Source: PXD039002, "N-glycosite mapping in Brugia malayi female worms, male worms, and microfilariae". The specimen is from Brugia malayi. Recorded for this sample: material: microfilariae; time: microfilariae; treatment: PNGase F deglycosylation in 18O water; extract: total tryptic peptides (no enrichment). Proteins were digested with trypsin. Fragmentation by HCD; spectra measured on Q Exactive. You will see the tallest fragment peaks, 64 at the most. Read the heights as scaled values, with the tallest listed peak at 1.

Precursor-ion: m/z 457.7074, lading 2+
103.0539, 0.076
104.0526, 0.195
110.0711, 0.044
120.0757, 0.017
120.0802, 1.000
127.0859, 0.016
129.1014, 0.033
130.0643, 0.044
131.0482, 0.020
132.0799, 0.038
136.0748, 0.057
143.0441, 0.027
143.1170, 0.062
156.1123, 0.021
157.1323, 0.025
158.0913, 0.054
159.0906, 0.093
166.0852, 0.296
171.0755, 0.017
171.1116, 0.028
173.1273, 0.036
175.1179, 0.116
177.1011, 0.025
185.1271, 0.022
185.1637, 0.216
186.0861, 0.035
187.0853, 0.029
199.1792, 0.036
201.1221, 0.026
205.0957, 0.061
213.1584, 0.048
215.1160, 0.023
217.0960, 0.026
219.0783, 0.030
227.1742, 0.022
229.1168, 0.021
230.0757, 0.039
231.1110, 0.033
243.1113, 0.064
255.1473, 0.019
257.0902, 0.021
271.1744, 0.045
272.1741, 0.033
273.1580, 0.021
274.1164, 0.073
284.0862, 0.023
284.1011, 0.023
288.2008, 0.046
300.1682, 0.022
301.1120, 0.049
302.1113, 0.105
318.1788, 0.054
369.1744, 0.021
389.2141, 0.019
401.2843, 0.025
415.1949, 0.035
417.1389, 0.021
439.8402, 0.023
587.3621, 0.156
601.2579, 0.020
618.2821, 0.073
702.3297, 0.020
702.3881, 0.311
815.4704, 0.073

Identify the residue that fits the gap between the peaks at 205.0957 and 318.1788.
Taking the difference yields 113.0831, in agreement with leucine or isoleucine (L/I), residue mass 113.0841.

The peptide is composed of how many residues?
Number of residues: 8.

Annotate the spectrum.
166.0852,y1
205.0957,b2
318.1788,b3
389.2141,b4
618.2821,b6
187.0853,b2-18
300.1682,b3-18
601.2579,b6-17
177.1011,a2
143.1170,internal-GI-28
157.1323,internal-IA-28
158.0913,internal-AN-28
171.1116,internal-GI
185.1271,internal-IA
186.0861,internal-AN
230.0757,internal-ND
301.1120,internal-AND
104.0526,imm M
120.0802,imm F

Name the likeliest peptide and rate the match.
FGIANDMF (confidence 95%)

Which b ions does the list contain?
b2, b3, b4 and b6.

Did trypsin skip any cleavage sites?
Count: 0.

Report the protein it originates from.
Aminopeptidase (bma-pam-1, A0A0H5S2I9), residues 599 to 606.